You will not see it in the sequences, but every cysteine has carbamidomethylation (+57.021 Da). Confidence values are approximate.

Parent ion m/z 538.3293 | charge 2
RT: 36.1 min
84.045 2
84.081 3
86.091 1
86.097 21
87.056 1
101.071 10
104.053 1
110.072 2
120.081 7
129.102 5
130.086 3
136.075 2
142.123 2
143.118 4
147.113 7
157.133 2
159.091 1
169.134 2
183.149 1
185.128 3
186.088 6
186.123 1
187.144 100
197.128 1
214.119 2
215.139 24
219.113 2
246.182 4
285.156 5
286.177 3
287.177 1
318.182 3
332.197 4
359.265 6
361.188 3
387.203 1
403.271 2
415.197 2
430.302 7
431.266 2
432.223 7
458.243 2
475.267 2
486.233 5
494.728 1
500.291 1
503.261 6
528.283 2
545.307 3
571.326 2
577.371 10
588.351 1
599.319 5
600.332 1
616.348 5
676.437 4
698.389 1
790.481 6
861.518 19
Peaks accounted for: y1+ at 147.11; y2+ at 246.18; y3+ at 359.27; y4+ at 430.30; y5+ at 577.37; y6+ at 676.44; y7+ at 790.48; y8+ at 861.52; y8++ at 431.27; b2+ at 215.14; b3+ at 286.18; y1-H2O+ at 129.10; y1-NH3+ at 130.09; b2-H2O+ at 197.13; a2+ at 187.14; internal-LA-CO at 157.13; internal-LA at 185.13; internal-AN at 186.09; internal-NV-CO at 186.12; internal-NV at 214.12; internal-FA at 219.11; internal-ANV at 285.16; internal-VFA at 318.18; internal-FAL at 332.20; internal-NVF at 361.19; internal-ANVF at 432.22; imm(K-NH3) at 84.08; imm(L/I) at 86.10; imm(N) at 87.06; imm(F) at 120.08
Best candidate: TLANVFALVK, 99%
Mods: none
Molecular formula: C51H86N12O13
Theoretical neutral mass: 1074.6437 Da
Cleavages seen: 8 of 9
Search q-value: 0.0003
Precursor neutral mass: 1074.644 Da
Residues the ladder does not order: T1-L2

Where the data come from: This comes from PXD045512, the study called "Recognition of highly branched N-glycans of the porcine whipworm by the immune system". The sample was sourced from Trichuris suis. Protein cleavage by trypsin. For these measurements the instrument was Q Exactive.